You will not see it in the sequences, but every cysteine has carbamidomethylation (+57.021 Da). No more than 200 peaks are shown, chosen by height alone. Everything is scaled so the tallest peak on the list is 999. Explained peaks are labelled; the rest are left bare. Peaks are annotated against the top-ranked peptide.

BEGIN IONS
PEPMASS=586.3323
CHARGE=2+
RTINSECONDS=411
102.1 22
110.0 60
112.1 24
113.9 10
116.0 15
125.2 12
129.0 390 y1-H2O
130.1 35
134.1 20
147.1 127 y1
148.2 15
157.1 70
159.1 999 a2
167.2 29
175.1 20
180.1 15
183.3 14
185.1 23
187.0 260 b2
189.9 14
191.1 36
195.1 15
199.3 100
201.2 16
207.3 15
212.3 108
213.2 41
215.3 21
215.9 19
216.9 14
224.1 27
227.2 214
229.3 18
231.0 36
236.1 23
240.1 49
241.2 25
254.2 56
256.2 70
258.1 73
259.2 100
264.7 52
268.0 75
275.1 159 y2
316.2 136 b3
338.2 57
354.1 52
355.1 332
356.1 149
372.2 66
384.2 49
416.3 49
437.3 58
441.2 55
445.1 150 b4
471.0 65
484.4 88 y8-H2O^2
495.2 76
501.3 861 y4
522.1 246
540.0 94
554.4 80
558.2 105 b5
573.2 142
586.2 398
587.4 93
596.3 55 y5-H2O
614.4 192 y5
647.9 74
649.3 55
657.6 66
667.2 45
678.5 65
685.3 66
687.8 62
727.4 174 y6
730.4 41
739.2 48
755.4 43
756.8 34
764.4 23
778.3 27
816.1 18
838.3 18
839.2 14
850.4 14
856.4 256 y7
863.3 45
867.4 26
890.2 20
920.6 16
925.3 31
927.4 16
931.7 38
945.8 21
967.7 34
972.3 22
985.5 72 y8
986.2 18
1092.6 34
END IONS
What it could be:
1) SVEELLPEKK | very high
Error: +0.4 ppm
Intensity explained: 46%
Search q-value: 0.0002

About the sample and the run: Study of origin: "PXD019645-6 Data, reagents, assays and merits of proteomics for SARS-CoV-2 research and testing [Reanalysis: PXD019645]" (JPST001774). Peptides were produced with trypsin as the protease. Instrument for these spectra: Orbitrap Fusion Lumos. Fragments were measured at unit resolution, so match them within 0.5 m/z.